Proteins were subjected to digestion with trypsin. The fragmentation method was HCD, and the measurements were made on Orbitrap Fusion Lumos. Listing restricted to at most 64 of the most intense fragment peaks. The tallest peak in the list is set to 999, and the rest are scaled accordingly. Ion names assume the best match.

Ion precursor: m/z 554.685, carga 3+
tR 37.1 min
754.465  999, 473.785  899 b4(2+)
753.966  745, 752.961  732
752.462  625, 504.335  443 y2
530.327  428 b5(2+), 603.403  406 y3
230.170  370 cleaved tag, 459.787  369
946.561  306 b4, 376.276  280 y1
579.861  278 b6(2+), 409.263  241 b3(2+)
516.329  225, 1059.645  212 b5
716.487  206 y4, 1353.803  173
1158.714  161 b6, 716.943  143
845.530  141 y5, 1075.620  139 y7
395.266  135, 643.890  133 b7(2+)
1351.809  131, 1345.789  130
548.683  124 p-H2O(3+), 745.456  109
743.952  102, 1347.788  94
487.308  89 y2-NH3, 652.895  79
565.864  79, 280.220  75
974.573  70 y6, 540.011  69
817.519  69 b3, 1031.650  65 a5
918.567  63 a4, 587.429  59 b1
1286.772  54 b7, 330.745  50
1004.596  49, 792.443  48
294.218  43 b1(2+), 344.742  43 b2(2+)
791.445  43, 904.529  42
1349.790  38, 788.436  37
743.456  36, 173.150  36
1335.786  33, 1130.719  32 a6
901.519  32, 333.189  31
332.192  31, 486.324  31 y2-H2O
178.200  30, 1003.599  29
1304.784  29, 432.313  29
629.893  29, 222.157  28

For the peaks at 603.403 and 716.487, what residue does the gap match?
It works out to 113.084, which fits leucine or isoleucine (L/I) (residue mass 113.084).

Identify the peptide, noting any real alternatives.
[TMT6plex]-K[TMT6plex]TEEIVQK[TMT6plex], very high

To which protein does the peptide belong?
Peroxisomal carnitine O-octanoyltransferase (Crot, Q9DC50), residues 50 to 57.